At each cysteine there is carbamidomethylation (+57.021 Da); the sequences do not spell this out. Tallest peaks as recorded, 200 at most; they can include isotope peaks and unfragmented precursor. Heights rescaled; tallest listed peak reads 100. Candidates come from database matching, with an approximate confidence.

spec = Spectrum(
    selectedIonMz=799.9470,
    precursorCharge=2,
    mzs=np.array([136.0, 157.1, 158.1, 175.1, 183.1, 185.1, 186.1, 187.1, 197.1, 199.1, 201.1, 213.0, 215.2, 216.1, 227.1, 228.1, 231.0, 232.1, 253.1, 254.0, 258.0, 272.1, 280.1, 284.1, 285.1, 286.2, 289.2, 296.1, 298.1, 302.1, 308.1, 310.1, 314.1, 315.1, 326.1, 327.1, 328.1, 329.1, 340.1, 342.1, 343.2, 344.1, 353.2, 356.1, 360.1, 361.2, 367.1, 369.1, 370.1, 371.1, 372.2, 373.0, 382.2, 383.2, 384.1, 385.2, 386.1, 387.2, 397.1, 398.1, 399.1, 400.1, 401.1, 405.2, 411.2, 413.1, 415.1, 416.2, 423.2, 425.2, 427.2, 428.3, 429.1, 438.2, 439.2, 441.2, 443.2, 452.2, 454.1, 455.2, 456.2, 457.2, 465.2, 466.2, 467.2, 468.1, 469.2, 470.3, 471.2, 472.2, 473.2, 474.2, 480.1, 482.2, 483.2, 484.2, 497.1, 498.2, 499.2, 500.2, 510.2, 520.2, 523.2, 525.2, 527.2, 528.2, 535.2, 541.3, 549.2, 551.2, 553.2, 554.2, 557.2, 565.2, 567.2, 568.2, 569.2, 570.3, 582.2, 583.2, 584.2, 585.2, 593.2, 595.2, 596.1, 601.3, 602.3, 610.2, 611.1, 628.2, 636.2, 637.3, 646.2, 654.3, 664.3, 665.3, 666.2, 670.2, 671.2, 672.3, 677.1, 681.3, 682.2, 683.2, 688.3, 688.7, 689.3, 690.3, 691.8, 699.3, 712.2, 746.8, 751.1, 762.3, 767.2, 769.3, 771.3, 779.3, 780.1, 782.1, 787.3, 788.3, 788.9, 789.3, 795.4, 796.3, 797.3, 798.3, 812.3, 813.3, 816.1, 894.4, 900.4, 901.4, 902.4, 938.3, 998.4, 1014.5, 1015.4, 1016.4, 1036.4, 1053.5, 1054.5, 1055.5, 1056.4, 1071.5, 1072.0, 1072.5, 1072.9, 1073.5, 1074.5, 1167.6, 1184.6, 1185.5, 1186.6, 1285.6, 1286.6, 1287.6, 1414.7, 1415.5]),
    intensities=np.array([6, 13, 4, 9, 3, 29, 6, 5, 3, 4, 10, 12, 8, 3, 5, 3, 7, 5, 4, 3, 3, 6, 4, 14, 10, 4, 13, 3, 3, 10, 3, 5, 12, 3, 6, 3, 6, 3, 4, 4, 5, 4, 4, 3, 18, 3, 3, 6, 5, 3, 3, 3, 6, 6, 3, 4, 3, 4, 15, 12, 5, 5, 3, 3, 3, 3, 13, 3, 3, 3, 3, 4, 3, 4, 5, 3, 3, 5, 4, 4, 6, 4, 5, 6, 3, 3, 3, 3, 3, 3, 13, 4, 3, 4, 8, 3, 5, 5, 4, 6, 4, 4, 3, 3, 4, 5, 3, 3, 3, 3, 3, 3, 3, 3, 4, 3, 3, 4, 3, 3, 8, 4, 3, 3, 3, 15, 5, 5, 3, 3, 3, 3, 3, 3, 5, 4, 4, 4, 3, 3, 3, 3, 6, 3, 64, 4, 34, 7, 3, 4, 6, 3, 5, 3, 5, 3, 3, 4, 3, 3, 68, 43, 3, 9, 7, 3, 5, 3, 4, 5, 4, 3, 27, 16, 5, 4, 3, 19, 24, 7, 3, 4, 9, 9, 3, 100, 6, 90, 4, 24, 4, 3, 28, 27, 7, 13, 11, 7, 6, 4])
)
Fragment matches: [(175.1, "y1"), (232.1, "y2"), (289.2, "y3"), (360.1, "y4"), (473.2, "y5"), (601.3, "y6"), (688.3, "y7"), (787.3, "y8"), (900.4, "y9"), (1014.5, "y10"), (1071.5, "y11"), (1184.6, "y12"), (1285.6, "y13"), (1414.7, "y14"), (185.1, "b2"), (314.1, "b3"), (415.1, "b4"), (528.2, "b5"), (699.3, "b7"), (812.3, "b8"), (272.1, "y3-NH3"), (1053.5, "y11-H2O"), (1054.5, "y11-NH3"), (1167.6, "y12-NH3"), (296.1, "b3-H2O"), (397.1, "b4-H2O"), (510.2, "b5-H2O"), (567.2, "b6-H2O"), (681.3, "b7-H2O"), (682.2, "b7-NH3"), (795.4, "b8-NH3"), (894.4, "b9-NH3"), (557.2, "a6"), (157.1, "a2 or y1-H2O"), (361.2, "y4 13C"), (416.2, "b4 13C"), (474.2, "y5 13C"), (602.3, "y6 13C"), (683.2, "b7-NH3 13C"), (788.3, "y8 13C"), (796.3, "b8-NH3 13C"), (901.4, "y9 13C"), (1286.6, "y13 13C"), (1415.5, "y14 13C")]
Interpretation: LAETLGNLVSQLAGGR - 0.99
Modifications: none
Chemical formula: C68H119N21O23
Monoisotopic mass: 1597.8788 Da
Mass error: +0.4 ppm
Explained intensity: 43%
Bond coverage: 14 of 15
From protein: D-3-phosphoglycerate dehydrogenase (Tery_4196, Q10X24)
Residues: 331-346
Species: Trichodesmium erythraeum
Order not shown by the fragments: L1-A2

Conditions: Sample from Trichodesmium erythraeum IMS101. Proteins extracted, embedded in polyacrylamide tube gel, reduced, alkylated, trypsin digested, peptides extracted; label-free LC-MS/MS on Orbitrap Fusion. Recorded for this sample: strain: IMS101. The digest was prepared with trypsin. The peptides were measured on Orbitrap Fusion. Fragment masses are of low resolution, good to about 0.5 m/z.